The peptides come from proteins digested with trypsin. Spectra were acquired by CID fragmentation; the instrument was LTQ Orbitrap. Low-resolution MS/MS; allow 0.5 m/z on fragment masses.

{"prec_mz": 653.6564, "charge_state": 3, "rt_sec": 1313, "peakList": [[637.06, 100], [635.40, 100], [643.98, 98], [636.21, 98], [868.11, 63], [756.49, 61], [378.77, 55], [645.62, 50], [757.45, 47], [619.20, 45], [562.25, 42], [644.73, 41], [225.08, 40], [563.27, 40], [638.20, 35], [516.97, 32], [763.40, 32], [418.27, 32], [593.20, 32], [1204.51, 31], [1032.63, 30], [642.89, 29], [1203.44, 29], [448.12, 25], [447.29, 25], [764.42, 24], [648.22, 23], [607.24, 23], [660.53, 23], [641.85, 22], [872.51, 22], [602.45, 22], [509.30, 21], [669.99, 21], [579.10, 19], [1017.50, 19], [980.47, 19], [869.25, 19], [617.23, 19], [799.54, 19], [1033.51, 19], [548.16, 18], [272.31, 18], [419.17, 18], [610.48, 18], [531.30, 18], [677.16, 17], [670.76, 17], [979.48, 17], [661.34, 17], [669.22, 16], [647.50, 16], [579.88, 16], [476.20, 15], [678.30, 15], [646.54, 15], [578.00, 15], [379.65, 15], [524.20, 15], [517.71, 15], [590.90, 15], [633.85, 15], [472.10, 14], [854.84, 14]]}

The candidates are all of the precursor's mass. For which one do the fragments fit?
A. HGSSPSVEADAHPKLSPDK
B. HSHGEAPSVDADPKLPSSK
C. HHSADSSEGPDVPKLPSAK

(B)
b and y ion matches: 2 for A, 17 for B and 6 for C.

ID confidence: 0.99
Peak assignments:
225.08	b2
378.77	y7^2+
418.27	y4
472.10	y9^2+
509.30	b10^2+
531.30	y5
548.16	b5
579.10	y11^2+ or y17^3+
593.20	b12-H2O^2+
602.45	b12^2+
619.20	b6
641.85	b13-H2O^2+
756.49	y7
799.54	y16^2+
868.11	y17^2+
1017.50	b10
1203.44	b12